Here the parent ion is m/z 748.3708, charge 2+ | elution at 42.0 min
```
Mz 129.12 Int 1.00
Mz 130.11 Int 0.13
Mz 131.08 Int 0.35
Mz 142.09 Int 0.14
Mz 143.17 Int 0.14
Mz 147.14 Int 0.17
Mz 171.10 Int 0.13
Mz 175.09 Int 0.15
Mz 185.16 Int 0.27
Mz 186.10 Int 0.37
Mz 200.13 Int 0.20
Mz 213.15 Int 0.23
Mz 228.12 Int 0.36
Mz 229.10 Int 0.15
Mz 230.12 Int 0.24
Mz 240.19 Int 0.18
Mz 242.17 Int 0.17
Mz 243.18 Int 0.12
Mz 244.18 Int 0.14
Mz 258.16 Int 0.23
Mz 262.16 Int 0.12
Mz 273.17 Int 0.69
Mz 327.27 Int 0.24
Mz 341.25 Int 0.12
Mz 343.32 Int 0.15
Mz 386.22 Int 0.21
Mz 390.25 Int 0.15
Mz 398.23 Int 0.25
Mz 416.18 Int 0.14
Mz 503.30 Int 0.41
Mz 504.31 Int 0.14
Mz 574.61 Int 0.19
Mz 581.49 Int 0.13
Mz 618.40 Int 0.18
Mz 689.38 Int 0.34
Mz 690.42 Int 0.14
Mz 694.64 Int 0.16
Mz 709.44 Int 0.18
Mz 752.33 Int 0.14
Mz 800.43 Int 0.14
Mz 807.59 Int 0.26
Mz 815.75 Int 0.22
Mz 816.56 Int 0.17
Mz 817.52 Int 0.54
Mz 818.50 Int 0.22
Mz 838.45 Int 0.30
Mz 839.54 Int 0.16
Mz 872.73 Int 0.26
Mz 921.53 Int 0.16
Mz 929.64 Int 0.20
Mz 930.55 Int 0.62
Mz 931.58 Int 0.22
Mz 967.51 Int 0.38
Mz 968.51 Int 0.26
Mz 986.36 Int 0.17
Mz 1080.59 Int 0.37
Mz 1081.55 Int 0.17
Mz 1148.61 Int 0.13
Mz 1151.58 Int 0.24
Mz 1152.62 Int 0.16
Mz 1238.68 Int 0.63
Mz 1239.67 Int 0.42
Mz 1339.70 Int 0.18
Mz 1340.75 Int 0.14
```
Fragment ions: y1 +R = 175.09, y5 = 581.49, y6 +Q = 709.44, y7 +E = 838.45, y8 +E = 967.51, y9 +L = 1080.59, y10 +A = 1151.58, y11 +S = 1238.68, y12 +T = 1339.70, b2 +(cam)-VT = 258.16, b4 +SA = 416.18, b2-H2O = 240.19, b3-H2O = 327.27, b4-H2O = 398.23, a1 = 129.12, a2 = 230.12, y7+i = 839.54, y8+i = 968.51, y9+i = 1081.55, y10+i = 1152.62, y11+i = 1239.67, y12+i = 1340.75
ID: (cam)-VTSALEEQFTTGR
Estimated confidence: likely, 75%

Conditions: Biological source: Exaiptasia diaphana. Sample details: material: host tissue fraction (symbionts removed). Digestion of the proteins employed trypsin. Fragmentation: HCD; instrument: Orbitrap Fusion Lumos. Fragment masses are of low resolution, good to about 0.5 m/z.